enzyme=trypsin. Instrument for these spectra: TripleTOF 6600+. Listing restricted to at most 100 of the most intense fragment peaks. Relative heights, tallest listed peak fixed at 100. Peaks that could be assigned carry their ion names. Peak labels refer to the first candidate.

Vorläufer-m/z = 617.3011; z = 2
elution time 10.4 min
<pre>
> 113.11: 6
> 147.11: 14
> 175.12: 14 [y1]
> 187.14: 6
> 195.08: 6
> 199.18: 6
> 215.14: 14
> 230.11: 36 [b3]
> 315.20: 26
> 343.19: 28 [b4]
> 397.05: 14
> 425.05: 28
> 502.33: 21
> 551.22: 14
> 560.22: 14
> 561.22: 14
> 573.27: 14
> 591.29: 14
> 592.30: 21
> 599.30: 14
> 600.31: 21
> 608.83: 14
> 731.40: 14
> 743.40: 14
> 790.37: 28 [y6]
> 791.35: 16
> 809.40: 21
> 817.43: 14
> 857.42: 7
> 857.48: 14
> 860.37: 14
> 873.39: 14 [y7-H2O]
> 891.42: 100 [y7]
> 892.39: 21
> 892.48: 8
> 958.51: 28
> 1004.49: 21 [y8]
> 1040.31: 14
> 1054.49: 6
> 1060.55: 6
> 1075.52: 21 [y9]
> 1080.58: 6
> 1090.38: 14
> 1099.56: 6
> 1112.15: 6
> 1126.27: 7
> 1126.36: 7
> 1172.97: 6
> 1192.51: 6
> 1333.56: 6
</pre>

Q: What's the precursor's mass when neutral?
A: 1232.588 Da, the result of (m/z minus 1.00728) times 2.

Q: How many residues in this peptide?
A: It has 11 residues.

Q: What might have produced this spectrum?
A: TGAITEEEVER (high, 98%)

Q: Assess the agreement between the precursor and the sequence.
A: With a calculated m/z of 617.3015, the error comes to -0.7 ppm.